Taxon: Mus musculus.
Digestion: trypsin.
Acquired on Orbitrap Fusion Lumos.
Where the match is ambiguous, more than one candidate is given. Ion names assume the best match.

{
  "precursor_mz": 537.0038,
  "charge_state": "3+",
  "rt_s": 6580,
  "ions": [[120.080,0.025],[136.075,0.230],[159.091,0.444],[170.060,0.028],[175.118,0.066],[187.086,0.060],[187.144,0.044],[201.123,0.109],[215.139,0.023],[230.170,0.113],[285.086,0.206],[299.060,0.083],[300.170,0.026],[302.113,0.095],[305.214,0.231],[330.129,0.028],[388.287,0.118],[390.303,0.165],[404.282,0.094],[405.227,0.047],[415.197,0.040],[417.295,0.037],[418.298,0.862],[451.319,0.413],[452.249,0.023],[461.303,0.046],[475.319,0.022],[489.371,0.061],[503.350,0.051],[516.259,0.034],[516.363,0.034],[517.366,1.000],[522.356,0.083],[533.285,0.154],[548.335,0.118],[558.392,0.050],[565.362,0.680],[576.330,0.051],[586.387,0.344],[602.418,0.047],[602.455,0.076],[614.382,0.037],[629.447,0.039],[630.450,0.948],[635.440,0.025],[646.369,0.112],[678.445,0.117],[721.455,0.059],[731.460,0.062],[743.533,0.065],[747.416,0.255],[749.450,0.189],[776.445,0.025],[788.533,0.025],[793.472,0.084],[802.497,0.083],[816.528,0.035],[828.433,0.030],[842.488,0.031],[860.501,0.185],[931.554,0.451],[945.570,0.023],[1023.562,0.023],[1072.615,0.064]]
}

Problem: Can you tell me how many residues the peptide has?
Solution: The peptide has 8 residues.

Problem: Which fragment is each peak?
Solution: W immonium = 159.091, internal-LW = 300.170, internal-WD = 302.113, cleaved tag = 305.214, a1 = 390.303, internal-LWD = 415.197, b1 = 418.298, y1 = 451.319, a2 = 489.371, b2 = 517.366, y2-NH3 = 548.335, y2 = 565.362, a3 = 602.455, b3 = 630.450, y3 = 678.445, y4-NH3 = 776.445, a4 = 788.533, y4 = 793.472, b4 = 816.528, b5 = 931.554

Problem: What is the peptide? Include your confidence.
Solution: [+304.2071]-LVLWDINK[+304.2071]
Estimated confidence: near certain, 99%

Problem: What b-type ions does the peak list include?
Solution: b1, b2, b3, b4 and b5.

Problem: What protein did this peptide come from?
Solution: 17-beta-hydroxysteroid dehydrogenase 13 (Hsd17b13, Q8VCR2), residues 63 to 70 (shared; other genes: 1).

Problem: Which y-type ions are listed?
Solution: y1, y2, y3 and y4.